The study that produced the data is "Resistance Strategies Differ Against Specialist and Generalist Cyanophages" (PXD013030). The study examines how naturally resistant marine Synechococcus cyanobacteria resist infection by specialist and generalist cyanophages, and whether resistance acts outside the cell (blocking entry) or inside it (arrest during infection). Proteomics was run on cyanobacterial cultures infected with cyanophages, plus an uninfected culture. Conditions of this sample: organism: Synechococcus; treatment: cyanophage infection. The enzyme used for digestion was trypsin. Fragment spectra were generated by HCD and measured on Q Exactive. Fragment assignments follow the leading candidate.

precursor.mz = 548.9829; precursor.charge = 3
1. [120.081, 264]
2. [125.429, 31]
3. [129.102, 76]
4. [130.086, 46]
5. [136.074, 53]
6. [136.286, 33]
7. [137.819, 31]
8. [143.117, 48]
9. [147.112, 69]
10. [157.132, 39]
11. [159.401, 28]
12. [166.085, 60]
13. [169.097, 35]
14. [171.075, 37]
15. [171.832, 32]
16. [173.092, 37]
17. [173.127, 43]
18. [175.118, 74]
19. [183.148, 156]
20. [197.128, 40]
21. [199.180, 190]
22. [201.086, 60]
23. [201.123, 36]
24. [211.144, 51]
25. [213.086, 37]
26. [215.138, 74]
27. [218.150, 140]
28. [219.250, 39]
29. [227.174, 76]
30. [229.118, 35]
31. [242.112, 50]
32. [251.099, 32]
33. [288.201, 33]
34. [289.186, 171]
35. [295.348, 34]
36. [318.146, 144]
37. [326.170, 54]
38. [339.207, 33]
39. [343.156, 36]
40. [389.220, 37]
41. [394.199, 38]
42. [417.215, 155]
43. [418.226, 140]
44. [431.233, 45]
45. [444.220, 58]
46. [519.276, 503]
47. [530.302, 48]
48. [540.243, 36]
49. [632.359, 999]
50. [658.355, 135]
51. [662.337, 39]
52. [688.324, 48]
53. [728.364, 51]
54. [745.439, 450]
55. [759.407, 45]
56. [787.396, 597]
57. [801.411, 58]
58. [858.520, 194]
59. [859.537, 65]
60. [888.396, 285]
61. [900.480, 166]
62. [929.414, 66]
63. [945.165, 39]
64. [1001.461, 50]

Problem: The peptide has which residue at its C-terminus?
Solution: That is lysine (K).

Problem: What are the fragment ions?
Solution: 147.112 is y1 +K, 218.150 is y2 +A, 289.186 is y3 +A, 418.226 is y4 +E, 519.276 is y5 +T, 632.359 is y6 +L, 745.439 is y7 +I, 858.520 is y8 +L, 318.146 is b3 +VM[Oxidation]A, 417.215 is b4 +V, 530.302 is b5 +L, 658.355 is b7 +GA, 787.396 is b8 +E, 900.480 is b9 +L, 129.102 is y1-H2O, 130.086 is y1-NH3, 201.123 is y2-NH3, 389.220 is a4, 759.407 is a8, 173.092 is internal AE-CO, 197.128 is internal LT-H2O, 199.180 is internal LI-CO, 201.086 is internal AE, 215.138 is internal LT, 227.174 is internal LI

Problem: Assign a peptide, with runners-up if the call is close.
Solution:
1. VM[Oxidation]AVLGAELILTEAAK (very likely)

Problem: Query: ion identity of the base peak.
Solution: Ion y6 is the peak at m/z 632.359: the last 6 residues (LTEAAK), charge 1+.

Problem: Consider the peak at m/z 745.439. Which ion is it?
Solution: m/z 745.439 represents y7, namely the last 7 residues (ILTEAAK), charge 1+.